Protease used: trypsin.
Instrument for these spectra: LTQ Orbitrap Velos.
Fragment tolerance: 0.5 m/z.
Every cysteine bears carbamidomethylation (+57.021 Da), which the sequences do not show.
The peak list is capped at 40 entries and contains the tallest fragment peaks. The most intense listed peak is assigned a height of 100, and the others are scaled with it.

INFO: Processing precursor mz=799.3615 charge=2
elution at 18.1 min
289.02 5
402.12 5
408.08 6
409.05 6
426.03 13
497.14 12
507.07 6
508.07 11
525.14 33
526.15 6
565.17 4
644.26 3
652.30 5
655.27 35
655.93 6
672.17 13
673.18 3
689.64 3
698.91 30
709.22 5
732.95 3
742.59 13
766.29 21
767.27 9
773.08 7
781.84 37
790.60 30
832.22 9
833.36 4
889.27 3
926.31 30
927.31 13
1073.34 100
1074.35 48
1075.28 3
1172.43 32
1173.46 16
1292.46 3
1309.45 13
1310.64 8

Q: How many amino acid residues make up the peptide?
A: It contains 15 residues.

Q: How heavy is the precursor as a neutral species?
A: With 1.00728 as the proton mass, (m/z − 1.00728) × 2 = 1596.708 Da.

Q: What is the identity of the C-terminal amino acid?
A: Arginine, i.e. R.

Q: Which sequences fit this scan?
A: NSSHVFCGGSYLGGR (0.99)

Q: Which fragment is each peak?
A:
1073.34 y10
1074.35 y10 M+1
525.14 b5
1172.43 y11
790.60 precursor-H2O++
926.31 y9
698.91 y13++
766.29 y8
1173.46 y11 M+1
426.03 b4
742.59 y14++
672.17 b6
1309.45 b12 or y12
927.31 y9 M+1
497.14 a5
508.07 b5-NH3
832.22 b7
767.27 y8 M+1
526.15 b5 M+1
409.05 b4-NH3
408.08 b4-H2O
507.07 b5-H2O
709.22 y7
402.12 y4
652.30 y6
833.36 b7 M+1
565.17 y5
673.18 b6 M+1
644.26 a6
889.27 b8

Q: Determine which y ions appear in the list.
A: y4, y5, y6, y7, y8, y9, y10, y11, y13 and y14.

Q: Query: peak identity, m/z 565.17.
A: The peak at m/z 565.17 comes from y5, that is, the last 5 residues (YLGGR), charge 1+.

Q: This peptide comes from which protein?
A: Serine protease (A0A2P1E041), residues 84 to 98; the same sequence is also encoded elsewhere (other genes: 5).

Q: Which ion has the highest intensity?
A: The peak at m/z 1073.34 comes from y10, that is, the last 10 residues (FCGGSYLGGR), charge 1+.